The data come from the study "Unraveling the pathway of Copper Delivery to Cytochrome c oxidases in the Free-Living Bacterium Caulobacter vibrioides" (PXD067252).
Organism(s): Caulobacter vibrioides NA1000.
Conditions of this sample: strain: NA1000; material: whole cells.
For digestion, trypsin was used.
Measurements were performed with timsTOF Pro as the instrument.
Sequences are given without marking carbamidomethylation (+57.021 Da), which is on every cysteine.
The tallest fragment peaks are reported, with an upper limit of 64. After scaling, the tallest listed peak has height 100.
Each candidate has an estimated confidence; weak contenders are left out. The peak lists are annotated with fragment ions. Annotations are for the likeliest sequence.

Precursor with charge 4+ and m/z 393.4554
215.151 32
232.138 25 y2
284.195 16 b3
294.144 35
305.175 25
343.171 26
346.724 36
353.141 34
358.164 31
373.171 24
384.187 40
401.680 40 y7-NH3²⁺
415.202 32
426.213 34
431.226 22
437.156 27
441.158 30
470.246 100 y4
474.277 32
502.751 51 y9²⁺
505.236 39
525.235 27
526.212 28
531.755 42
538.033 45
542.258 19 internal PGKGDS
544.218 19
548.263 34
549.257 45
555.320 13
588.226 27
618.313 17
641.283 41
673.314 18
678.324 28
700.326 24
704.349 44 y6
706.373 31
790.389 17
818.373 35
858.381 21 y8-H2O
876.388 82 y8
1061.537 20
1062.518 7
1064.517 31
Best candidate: LLGEPGKGDSFHTGR, probability 90%
Modified residues: none | Molecular formula: C68H107N21O22 | Monoisotopic mass: 1569.7900 Da | Error: +1.6 ppm | Bond coverage: 6 of 14 | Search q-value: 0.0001 | Protein match: Membrane-bound aldehyde dehydrogenase, large subunit (CCNA_02352, A0A0H3CA84) | Location: 546-560 | Precursor neutral mass: 1569.792 Da | Residues the ladder does not order: L1-G3, E4-G6, G8-D9, S10-F11, H12-T13, G14-R15